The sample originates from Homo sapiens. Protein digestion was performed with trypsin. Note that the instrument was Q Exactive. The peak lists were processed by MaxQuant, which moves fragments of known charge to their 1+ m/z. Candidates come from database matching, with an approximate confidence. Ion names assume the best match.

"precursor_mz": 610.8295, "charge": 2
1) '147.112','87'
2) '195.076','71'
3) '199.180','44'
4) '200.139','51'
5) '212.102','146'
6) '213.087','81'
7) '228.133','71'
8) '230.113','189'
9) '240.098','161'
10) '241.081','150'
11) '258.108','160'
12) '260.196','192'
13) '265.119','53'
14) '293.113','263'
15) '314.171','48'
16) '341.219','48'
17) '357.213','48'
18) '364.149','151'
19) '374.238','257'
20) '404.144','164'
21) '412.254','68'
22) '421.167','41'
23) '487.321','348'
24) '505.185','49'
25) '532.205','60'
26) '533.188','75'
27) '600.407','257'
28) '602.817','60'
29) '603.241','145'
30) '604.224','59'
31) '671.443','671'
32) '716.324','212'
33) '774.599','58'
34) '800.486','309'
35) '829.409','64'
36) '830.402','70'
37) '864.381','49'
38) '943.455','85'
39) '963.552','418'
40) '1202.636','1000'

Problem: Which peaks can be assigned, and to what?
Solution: y(1) (147.112), int. LN-CO (200.139), int. LN (228.133), a(2) (230.113), b(2)-H2O (240.098), b(2)-NH3 (241.081), b(2) (258.108), y(2) (260.196), int. EY-CO (265.119), int. EY (293.113), int. EAL (314.171), int. LLN (341.219), y(3)-NH3 (357.213), int. YEA (364.149), y(3) (374.238), b(3)-NH3 (404.144), int. ALLN (412.254), b(3) (421.167), y(4) (487.321), b(4)-H2O (532.205), b(4)-NH3 (533.188), y(5) (600.407), b(5)-H2O (603.241), b(5)-NH3 (604.224), y(6) (671.443), b(6)-H2O (716.324), y(7) (800.486), b(7)-H2O (829.409), b(8)-H2O (943.455), y(8) (963.552)

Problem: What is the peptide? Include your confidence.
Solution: {"QEYEALLNIK": "very strong, 99%"}

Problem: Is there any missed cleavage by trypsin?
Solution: Zero missed sites.

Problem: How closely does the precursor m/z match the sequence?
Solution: The error is -0.3 ppm, given a calculated m/z of 610.8297.

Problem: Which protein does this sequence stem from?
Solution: Keratin, type I cytoskeletal 18 (KRT18, P05783), residues 361 to 370.